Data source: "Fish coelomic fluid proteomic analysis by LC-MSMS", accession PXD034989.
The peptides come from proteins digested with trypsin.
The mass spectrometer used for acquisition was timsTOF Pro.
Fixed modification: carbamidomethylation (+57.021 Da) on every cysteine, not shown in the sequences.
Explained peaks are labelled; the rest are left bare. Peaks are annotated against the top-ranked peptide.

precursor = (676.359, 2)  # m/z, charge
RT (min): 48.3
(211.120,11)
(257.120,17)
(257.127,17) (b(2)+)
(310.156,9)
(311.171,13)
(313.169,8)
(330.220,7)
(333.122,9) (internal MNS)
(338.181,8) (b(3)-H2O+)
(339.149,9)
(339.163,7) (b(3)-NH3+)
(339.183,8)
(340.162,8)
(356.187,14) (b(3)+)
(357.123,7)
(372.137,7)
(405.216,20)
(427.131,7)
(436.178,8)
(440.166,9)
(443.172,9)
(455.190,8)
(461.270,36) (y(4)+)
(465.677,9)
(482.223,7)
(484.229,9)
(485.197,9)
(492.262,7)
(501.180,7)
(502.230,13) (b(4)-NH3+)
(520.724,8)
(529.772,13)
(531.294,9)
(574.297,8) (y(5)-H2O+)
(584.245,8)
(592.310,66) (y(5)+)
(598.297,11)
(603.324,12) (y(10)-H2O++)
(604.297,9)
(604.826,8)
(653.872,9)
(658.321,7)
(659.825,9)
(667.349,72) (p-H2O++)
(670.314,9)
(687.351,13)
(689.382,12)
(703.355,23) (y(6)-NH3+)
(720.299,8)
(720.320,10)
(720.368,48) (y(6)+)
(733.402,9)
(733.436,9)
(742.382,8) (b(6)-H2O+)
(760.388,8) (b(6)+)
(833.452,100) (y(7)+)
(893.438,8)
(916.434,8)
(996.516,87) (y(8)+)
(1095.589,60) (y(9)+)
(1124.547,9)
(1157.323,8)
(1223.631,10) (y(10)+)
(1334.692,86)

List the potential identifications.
{"QQVYLQMNSLK": "confident, 99%"}

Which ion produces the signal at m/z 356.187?
For m/z 356.187, the assignment is b(3)+: the first 3 residues (QQV), charge 1+.

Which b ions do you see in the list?
b2, b3 and b6.

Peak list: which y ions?
y4, y5, y6, y7, y8, y9 and y10.